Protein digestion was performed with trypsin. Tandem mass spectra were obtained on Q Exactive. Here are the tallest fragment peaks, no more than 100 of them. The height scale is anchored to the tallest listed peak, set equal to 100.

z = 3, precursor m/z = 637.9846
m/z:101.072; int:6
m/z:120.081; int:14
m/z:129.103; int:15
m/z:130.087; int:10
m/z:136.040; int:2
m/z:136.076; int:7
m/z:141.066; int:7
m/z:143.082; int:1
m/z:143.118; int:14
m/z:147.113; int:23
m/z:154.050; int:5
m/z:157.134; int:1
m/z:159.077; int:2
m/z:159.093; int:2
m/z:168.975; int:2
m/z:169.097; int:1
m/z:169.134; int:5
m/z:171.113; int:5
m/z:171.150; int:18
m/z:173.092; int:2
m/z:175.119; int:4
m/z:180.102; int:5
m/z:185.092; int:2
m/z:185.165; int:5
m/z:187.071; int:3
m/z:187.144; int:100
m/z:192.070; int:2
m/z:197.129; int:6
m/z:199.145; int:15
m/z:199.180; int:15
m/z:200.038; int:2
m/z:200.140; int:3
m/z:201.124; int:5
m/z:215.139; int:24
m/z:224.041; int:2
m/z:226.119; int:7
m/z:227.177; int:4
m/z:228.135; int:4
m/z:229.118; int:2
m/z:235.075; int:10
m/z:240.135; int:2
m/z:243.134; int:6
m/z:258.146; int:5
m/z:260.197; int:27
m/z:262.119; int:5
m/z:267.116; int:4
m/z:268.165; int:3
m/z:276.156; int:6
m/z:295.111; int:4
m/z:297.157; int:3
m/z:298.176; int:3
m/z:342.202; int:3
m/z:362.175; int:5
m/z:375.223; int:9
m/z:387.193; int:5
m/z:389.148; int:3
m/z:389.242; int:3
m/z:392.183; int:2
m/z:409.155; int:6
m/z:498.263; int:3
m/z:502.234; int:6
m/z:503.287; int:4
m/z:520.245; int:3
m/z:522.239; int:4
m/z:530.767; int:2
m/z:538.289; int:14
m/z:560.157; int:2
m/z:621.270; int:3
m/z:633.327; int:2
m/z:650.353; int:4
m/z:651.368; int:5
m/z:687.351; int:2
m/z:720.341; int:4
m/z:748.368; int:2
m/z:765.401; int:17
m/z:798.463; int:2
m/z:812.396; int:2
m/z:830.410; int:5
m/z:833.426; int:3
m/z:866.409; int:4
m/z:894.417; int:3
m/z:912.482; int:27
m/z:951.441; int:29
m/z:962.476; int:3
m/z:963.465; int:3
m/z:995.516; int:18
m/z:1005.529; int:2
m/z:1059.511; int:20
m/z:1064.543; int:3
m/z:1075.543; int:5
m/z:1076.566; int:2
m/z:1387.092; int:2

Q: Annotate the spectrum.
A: 120.081 F immonium; 129.103 y1-18; 130.087 y1-17; 147.113 y1; 235.075 b2; 258.146 y2-18; 276.156 y2; 389.242 y3; 502.234 b5-18; 503.287 y4; 520.245 b5; 633.327 b6; 650.353 y5; 830.410 b9-18; 894.417 y7; 951.441 y8

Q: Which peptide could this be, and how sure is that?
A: SM[Oxidation]ITALGTGIGEDFNLEK
Posterior probability: 0.99

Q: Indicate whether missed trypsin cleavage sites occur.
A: It has none.

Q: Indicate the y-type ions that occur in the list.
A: y1, y2, y3, y4, y5, y7 and y8.

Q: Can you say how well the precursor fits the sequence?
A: Theoretical m/z = 637.9838, thus error = +1.3 ppm.

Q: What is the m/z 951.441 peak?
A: m/z 951.441 is assigned as y8, that is, the last 8 residues (GEDFNLEK), charge 1+.